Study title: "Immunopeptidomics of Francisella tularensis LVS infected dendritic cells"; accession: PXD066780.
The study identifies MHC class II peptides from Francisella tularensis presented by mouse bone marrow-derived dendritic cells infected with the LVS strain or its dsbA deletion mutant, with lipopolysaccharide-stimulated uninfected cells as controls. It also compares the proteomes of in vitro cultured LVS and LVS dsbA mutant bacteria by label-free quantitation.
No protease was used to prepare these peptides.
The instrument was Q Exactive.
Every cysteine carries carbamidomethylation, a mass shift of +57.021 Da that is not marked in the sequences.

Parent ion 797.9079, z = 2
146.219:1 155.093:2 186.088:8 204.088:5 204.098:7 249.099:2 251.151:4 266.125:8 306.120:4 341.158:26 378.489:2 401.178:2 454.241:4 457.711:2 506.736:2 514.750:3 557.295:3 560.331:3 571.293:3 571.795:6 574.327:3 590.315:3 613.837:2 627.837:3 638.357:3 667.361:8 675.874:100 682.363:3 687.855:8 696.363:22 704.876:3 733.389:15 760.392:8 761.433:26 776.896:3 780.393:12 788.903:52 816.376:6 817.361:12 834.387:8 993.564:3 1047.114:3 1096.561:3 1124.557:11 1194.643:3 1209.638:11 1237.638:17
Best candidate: EDRRYNPPIIHQG, near certain, 99%
Mods: none
Elemental formula: C69H107N23O21
Calculated mass: 1593.8012 Da
Mass error: +0.0 ppm
Share of listed intensity explained: 82%
Organism: Mus musculus
Stretches of unproven order: R4-N6
Identified fragments:
m/z 186.088: y(2)-H2O
m/z 204.098: y(2)
m/z 251.151: internal-IH
m/z 266.125: internal-HQ
m/z 341.158: y(3)
m/z 401.178: b(3)
m/z 454.241: y(4)
m/z 457.711: b(7)-NH3++
m/z 514.750: b(8)++
m/z 571.293: b(9)++
m/z 590.315: internal-RRYN
m/z 627.837: b(10)++
m/z 667.361: y(11)-NH3++
m/z 675.874: y(11)++
m/z 687.855: b(11)-NH3++
m/z 696.363: b(11)++
m/z 733.389: y(12)++
m/z 760.392: b(12)++
m/z 761.433: y(7)
m/z 788.903: prec-H2O++
m/z 816.376: b(6)-H2O
m/z 817.361: b(6)-NH3
m/z 834.387: b(6)
m/z 1124.557: b(9)-NH3
m/z 1194.643: y(10)
m/z 1237.638: b(10)-NH3